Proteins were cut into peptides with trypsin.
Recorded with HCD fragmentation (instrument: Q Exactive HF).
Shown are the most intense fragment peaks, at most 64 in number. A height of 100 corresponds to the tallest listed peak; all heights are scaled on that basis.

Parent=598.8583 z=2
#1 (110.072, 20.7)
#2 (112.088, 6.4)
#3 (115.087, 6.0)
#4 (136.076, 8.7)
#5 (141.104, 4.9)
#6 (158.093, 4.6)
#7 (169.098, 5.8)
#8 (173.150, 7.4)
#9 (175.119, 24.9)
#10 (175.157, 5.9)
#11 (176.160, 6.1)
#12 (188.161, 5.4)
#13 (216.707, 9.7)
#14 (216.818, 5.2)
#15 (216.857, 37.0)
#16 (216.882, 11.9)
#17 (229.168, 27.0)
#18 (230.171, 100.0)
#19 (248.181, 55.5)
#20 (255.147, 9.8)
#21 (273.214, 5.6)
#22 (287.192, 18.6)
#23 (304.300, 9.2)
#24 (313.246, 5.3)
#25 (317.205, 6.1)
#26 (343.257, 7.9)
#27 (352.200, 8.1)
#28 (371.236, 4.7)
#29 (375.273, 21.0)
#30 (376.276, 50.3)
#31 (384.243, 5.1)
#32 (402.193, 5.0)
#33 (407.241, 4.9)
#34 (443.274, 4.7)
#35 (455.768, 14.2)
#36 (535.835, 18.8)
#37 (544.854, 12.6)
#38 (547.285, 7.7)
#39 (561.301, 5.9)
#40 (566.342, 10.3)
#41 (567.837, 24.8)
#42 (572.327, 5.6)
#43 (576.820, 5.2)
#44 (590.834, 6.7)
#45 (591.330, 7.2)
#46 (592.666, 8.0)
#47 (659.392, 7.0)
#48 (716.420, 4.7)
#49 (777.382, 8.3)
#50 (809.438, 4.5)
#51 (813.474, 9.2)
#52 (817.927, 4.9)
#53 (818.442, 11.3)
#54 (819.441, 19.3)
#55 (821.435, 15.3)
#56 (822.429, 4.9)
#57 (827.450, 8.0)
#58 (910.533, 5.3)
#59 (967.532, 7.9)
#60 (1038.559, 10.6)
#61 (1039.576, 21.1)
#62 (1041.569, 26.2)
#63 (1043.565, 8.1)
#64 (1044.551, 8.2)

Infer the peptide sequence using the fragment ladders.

The precursor sits at m/z 598.8583 with charge 2+, so the neutral mass is 1195.702 Da.

Here is the y series, read from the C-terminus and starting from water plus a proton (19.018):
y1 376.276: +357.258 = K(+229.16)
y? 659.392: +283.116 = tentatively P + W, order unknown
y? 716.420: +57.028 = G
y? 813.474: +97.054 = P
y? 910.533: +97.059 = P
What is left from the last y ion to MH+: 286.18 = G with the terminal +229.16

The b series goes from the N-terminus, and its starting value is a proton (1.007):
b1 287.192: +286.185 = G with the terminal +229.16
b2 384.243: +97.051 = P
b? 821.435: +437.192 = a gap that this step does not resolve
From the end of the b ladder to the whole peptide (MH+, less water): 357.26 = K(+229.16)

These steps get as far as [TMT6plex]-GPPG[283.116 Da]K[TMT6plex], leaving the gaps open.

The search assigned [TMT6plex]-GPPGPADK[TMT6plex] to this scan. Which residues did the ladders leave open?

PAD accounts for the 283.116 gap (calc. 283.117).
Peptide mass: 1195.697 Da (calculated).

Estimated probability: 0.99
Assignments: 376.276: y1, 659.392: y4, 716.420: y5, 813.474: y6, 407.241: y6++, 910.533: y7, 455.768: y7++, 287.192: b1, 384.243: b2, 821.435: b7, 230.171: whole tag